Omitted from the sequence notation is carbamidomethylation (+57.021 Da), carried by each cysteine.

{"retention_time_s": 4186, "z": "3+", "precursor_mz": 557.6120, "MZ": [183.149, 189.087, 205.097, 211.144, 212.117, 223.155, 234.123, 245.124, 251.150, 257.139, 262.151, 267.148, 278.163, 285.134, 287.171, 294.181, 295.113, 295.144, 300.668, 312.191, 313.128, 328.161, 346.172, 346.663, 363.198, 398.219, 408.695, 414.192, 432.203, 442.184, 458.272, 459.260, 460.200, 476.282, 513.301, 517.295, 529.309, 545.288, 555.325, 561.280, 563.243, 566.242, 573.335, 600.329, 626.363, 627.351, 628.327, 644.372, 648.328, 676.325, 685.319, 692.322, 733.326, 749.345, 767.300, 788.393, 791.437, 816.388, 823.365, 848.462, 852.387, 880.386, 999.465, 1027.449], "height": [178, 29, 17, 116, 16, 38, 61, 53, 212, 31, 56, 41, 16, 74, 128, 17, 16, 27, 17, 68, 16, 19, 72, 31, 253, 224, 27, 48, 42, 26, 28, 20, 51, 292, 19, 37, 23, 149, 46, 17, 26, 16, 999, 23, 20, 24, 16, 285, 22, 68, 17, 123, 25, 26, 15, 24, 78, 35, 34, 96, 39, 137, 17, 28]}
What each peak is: 183.149: internal-PL-CO, 189.087: internal-TS, 205.097: internal-GF, 211.144: internal-PL, 223.155: a2, 245.124: y2-NH3, 251.150: b2, 257.139: internal-HF-CO, 262.151: y2, 267.148: internal-FF-CO, 278.163: y5-H2O++, 285.134: internal-HF, 287.171: y5++, 294.181: internal-PLT-H2O, 295.113: internal-FM[Oxidation], 295.144: internal-FF, 312.191: internal-PLT, 346.172: y3-NH3, 346.663: b5++, 363.198: y3, 398.219: b3, 432.203: internal-HFF, 458.272: y4-H2O, 459.260: y4-NH3, 476.282: y4, 517.295: a4, 545.288: b4, 555.325: y5-H2O, 573.335: y5, 626.363: y6-H2O, 627.351: y6-NH3, 628.327: b5-CH4SO, 644.372: y6, 692.322: b5, 791.437: y7, 816.388: b7-CH4SO, 823.365: b6, 848.462: y8, 852.387: a7, 880.386: b7, 1027.449: b8
Candidate: LHFFM[Oxidation]MGFAPLTSR
Confidence: likely
Close rivals: LHFFMM[Oxidation]GFAPLTSR, unlikely
The fragments leave the site open.
Observed mass: 1669.814 Da

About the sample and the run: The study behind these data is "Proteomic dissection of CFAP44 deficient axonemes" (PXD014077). The specimen is from Leishmania mexicana MHOM/GT/2001/U1103. Sample conditions: strain: MHOM/GT/2001/U1103 Cas9 T7; material: flagellar skeletons (axonemes) of promastigotes; genotype: parental (Cas9 T7); extract: detergent- and salt-insoluble flagellar skeleton fraction. The proteins underwent trypsin digestion. These are HCD spectra acquired on Q Exactive.